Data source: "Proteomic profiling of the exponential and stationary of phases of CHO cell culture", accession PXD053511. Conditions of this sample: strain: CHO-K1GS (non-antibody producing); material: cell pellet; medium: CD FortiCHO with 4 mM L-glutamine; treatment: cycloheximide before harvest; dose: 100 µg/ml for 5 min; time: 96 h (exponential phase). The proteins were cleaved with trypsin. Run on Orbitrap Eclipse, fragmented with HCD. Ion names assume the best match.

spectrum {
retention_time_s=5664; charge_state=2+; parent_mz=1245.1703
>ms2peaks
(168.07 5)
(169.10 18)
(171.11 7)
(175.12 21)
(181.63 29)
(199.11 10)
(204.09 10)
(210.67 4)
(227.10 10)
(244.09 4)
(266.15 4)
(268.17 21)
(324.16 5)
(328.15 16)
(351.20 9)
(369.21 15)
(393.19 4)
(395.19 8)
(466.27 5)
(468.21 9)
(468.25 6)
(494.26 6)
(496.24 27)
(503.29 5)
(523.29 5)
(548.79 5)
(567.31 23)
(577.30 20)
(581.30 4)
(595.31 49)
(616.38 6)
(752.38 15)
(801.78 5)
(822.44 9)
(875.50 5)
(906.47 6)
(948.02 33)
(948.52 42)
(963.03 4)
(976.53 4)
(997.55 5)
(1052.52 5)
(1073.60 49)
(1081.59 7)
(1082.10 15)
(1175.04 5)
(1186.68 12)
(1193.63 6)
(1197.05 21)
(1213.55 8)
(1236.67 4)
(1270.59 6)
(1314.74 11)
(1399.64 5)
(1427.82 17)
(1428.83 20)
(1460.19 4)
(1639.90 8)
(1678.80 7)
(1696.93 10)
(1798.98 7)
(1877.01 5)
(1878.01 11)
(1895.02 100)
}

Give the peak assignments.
{"y1 +R": 175.12, "y5": 503.29, "y6 +L": 616.38, "y9 +STA": 875.50, "y11 +PT": 1073.60, "y12 +L": 1186.68, "y13 +Q": 1314.74, "y14 +L": 1427.82, "y16 +PD": 1639.90, "y17 +G": 1696.93, "y19 +PT": 1895.02, "y19++": 948.02, "y20++ +V": 997.55, "y22++ +PA": 1081.59, "b2 +TP": 199.11, "b3 +E": 328.15, "b5 +PA": 496.24, "b6 +V": 595.31, "y19-H2O": 1877.01, "y19-NH3": 1878.01, "b6-H2O": 577.30, "a2": 171.11, "a5": 468.25, "a6": 567.31, "int PA": 169.10, "int PE": 227.10, "int PAV": 268.17, "int PEP": 324.16, "int AVPT": 369.21, "int PEPA": 395.19, "int PAVPT": 466.27, "int PTGPD": 468.21, "int PEPAV": 494.26, "int PAVPTG": 523.29, "int PTGPDL": 581.30, "y19++ iso1": 948.52, "y22++ iso1": 1082.10, "y14 iso1": 1428.83}

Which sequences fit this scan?
TPEPAVPTGPDLQLPTSTALGTLGR (secure)

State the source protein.
Mediator of DNA damage checkpoint protein 1 (H671_1g3329, A0A061ILQ8), residues 1059 to 1083 (other genes whose proteins hold it: 1).

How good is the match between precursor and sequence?
That is an error of +3.5 ppm, since the calculated m/z is 1245.1659.